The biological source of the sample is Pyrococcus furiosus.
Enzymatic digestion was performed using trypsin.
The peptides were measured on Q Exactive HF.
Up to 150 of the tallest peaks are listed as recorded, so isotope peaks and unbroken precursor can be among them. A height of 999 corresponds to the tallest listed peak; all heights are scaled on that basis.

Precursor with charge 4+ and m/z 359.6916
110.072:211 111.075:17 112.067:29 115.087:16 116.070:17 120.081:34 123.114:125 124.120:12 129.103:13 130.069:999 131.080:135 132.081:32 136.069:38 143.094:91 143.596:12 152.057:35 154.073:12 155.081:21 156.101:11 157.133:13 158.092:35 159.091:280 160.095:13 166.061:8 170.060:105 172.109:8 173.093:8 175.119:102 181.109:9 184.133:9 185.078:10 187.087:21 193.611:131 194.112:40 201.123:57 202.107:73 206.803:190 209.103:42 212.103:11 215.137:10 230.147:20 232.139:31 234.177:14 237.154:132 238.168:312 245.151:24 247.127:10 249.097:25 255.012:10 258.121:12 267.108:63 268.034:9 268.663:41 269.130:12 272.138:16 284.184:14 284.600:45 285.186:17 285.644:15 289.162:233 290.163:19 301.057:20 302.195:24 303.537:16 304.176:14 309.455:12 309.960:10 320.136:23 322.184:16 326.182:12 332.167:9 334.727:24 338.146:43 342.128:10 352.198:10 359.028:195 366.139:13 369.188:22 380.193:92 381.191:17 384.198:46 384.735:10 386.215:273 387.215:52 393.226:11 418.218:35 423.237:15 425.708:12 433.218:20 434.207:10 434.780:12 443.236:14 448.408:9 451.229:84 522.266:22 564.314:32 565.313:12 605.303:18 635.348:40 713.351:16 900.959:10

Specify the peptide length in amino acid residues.
It contains 14 residues.

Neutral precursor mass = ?
1434.737 Da, obtained as 4 × (m/z − 1.00728).

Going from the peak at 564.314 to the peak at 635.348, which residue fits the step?
Gap: 71.034 | Match: alanine (A) | Residue mass: 71.037

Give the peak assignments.
W immonium at 159.091 | y4 at 386.215 | y3 at 289.162 | H immonium at 110.072 | y4^2 at 193.611 | y1 at 175.119 | b3 at 380.193 | b4 at 451.229 | y4 M+1 at 387.215 | int(EHA) at 338.146 | y4^2 M+1 at 194.112 | b6 at 635.348 | y1-17 at 158.092 | b5 at 564.314 | y2 at 232.139 | int(EHA-18) at 320.136 | y4-17 at 369.188 | b4-18 at 433.218 | y3 M+1 at 290.163 | H immonium M+1 at 111.075 | y3-17 at 272.138 | a4 at 423.237 | W immonium M+1 at 160.095 | b5 M+1 at 565.313 | int(PGG) at 212.103 | int(HALA) at 393.226 | a2 at 215.137 | a3 at 352.198

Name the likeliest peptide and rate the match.
IEHALATGAWPGGR
Chance of being right: 99%

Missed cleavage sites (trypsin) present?
No, none.

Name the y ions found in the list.
y1, y2, y3 and y4.